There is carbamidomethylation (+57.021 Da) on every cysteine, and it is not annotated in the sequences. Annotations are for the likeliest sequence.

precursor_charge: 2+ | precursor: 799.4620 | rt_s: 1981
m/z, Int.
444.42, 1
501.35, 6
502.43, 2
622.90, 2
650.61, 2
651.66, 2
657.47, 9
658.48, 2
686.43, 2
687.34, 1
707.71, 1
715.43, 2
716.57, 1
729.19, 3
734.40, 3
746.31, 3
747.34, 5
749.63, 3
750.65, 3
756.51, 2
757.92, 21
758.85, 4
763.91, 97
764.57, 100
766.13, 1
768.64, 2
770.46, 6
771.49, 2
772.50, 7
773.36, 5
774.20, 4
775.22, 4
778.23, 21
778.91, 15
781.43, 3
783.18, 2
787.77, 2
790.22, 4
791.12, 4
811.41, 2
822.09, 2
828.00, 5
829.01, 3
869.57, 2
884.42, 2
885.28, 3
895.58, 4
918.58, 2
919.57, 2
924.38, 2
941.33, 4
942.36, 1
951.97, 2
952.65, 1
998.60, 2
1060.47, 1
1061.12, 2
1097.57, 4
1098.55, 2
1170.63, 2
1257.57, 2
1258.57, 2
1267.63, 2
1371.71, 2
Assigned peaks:
| m/z | ion |
|---|---|
| 501.35 | y5 |
| 657.47 | y7 |
| 770.46 | y8 |
| 1170.63 | y12 |
| 686.43 | y14 2+ |
| 729.19 | b7 |
| 941.33 | b9 |
| 1097.57 | b11 |
| 1267.63 | b13 |
| 502.43 | y5 M+1 |
| 658.48 | y7 M+1 |
| 771.49 | y8 M+1 |
| 942.36 | b9 M+1 |
| 1098.55 | b11 M+1 |
Putative peptide: ILNSGDEVIGVGILAK (confidence 90%)
PTMs: none
Elemental formula: C71H124N18O23
Explained intensity: 11%
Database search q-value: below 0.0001
Residues whose order the peaks leave open: N3-S4, G5-E7, G10-V11, G12-I13, L14-K16

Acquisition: The material is from Eubacterium limosum. The sample: strain: ATCC 8486; genome: CP019962.1; material: cells; treatment: gamma-butyrobetaine as growth substrate; dose: 50 mM; medium: defined anaerobic low salt medium. Protease for the digest: trypsin. MS/MS acquired on Orbitrap Fusion. MS2 resolution: low (0.5 m/z tolerance).